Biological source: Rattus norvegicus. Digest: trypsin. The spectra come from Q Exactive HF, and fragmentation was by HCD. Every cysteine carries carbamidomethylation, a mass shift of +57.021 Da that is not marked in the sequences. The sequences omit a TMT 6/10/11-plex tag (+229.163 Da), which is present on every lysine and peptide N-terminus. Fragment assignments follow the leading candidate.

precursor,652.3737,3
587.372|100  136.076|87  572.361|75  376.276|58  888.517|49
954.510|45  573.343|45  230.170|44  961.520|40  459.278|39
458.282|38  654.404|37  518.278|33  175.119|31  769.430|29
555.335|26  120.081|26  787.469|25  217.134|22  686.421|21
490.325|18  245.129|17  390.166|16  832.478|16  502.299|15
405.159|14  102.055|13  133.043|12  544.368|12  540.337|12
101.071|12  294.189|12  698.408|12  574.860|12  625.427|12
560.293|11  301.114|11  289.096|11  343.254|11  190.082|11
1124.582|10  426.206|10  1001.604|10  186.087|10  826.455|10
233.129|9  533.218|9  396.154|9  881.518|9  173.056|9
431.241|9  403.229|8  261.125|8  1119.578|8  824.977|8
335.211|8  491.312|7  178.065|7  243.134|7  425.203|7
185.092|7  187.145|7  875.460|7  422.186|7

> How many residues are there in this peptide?
16 amino acid residues.

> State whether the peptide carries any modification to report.
The answer is yes: deamidation on N5.

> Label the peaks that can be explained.
- 175.12: y1
- 403.23: y3
- 502.30: y4
- 686.42: y6
- 787.47: y7
- 888.52: y8
- 1001.60: y9
- 343.25: b1
- 458.28: b2
- 555.34: b3
- 654.40: b4
- 769.43: b5
- 826.46: b6
- 954.51: b7
- 301.11: int. N[Deamidated]GQ
- 101.07: Imm-Q
- 230.17: tag ion

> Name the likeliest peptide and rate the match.
IDPVN[Deamidated]GQITTIAVLDR
How sure: 99%

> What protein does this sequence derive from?
Cadherin-2 (Cdh2, Q9Z1Y3), residues 546 to 561.